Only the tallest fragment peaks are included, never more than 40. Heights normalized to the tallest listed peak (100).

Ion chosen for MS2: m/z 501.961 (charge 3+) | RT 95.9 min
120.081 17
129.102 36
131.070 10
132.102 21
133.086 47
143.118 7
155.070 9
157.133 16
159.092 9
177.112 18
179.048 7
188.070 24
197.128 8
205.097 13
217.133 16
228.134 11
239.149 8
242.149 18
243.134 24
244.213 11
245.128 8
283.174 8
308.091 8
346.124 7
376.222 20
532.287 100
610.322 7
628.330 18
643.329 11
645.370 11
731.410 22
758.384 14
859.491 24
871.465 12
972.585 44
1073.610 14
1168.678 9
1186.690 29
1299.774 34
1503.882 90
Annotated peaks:
205.097  y1 +W
731.410  y6
972.585  y8 +IK
532.287  b4
645.370  b5 +I
1073.610  b9
1186.690  b10 +L
1299.774  b11 +L
871.465  b7-NH3
1168.678  b10-H2O
120.081  immonium F
159.092  immonium W
Peptide candidates:
1. RIFDIKDGKLLW [0.99]
Molecular formula: C72H114N18O17
Calculated mass: 1502.8609 Da
Intensity explained: 38%
Backbone bonds with an ion: 6 of 11
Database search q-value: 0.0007
From protein: Actin nucleation-promoting factor WASL (WASL, O00401)
Position in protein: 79-90
Residues the ladder does not order: R1-D4, D7-K9

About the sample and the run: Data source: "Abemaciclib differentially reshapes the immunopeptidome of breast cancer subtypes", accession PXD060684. This one is from Homo sapiens. The sample: strain: CAMA-1; material: cell line; health: breast adenocarcinoma (HR+); treatment: abemaciclib. The spectra come from peptides that were not subjected to protease digestion. The measurements were made on LTQ FT.